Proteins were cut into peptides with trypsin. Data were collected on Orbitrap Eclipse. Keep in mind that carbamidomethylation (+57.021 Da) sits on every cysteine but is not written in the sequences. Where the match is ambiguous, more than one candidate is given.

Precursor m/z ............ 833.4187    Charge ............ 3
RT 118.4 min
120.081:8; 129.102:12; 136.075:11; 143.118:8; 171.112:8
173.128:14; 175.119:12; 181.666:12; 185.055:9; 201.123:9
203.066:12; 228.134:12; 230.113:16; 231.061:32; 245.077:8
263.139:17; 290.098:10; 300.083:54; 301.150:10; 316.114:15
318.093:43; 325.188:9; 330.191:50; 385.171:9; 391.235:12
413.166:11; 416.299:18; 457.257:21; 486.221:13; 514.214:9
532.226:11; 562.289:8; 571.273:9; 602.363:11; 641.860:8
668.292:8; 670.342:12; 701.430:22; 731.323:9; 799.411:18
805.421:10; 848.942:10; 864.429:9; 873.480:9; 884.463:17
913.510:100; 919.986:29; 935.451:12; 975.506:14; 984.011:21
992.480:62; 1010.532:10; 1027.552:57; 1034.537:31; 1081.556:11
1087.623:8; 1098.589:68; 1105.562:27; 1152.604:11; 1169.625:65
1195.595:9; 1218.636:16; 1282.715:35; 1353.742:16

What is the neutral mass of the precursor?
In daltons, 2497.234, from (m/z − 1.00728) × 3.

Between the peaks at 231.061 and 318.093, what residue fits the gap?
The two peaks differ by 87.032; this matches serine (S), residue mass 87.032.

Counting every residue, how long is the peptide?
It contains 24 residues.

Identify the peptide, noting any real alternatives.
{"DDSLTQAAVDEALAANPDVADKIR": 0.99}

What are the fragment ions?
175.119 = y1, 416.299 = y3, 602.363 = y5, 701.430 = y6, 913.510 = y8, 457.257 = y8^2+, 1027.552 = y9, 1098.589 = y10, 1169.625 = y11, 1282.715 = y12, 641.860 = y12^2+, 1353.742 = y13, 799.411 = y15^2+, 848.942 = y16^2+, 884.463 = y17^2+, 919.986 = y18^2+, 984.011 = y19^2+, 1034.537 = y20^2+, 231.061 = b2, 318.093 = b3, 532.226 = b5, 731.323 = b7, 1010.532 = y9-NH3, 1081.556 = y10-NH3, 1152.604 = y11-NH3, 975.506 = y19-NH3^2+, 300.083 = b3-H2O, 413.166 = b4-H2O, 514.214 = b5-H2O, 203.066 = a2, 290.098 = a3, 143.118 = int(AV-CO), 171.112 = int(AV), 173.128 = int(SL-CO), 201.123 = int(SL), 230.113 = int(TQ), 245.077 = int(DE), 301.150 = int(TQA), 316.114 = int(DEA)

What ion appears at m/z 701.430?
The peak at m/z 701.430 comes from y6, that is, the last 6 residues (VADKIR), charge 1+.

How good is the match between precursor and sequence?
Calculated m/z: 833.4172; error: +1.9 ppm.

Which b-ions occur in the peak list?
b2, b3, b5 and b7.

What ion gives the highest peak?
m/z: 913.510 | Ion: y8 | Description: the last 8 residues (PDVADKIR), charge 1+